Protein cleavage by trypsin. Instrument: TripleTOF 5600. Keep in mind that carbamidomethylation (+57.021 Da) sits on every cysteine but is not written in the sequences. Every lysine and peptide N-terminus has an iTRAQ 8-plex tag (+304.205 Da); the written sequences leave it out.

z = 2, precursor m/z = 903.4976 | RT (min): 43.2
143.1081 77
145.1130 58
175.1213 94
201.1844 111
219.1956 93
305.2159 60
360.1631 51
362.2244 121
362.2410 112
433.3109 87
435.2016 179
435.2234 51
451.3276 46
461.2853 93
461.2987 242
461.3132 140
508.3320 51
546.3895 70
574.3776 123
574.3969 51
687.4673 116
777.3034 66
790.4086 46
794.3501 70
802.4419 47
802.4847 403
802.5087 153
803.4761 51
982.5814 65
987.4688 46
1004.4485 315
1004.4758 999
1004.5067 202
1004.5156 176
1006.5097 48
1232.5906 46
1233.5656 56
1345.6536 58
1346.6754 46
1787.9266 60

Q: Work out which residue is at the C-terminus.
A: It is arginine (R).

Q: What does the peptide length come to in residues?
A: Residues: 13.

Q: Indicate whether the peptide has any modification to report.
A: No, none.

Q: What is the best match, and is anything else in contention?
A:
#1 GVILDPLPFDMER - high

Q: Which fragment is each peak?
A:
1004.4758: y8
461.2987: b2
435.2016: y3
802.5087: b5
574.3776: b3
687.4673: b4
362.2410: b1
175.1213: y1
433.3109: a2
794.3501: y6
546.3895: a3
987.4688: y8-NH3
1232.5906: y10

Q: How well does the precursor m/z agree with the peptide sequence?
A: Since the calculated m/z is 903.4923, the error works out to +5.9 ppm.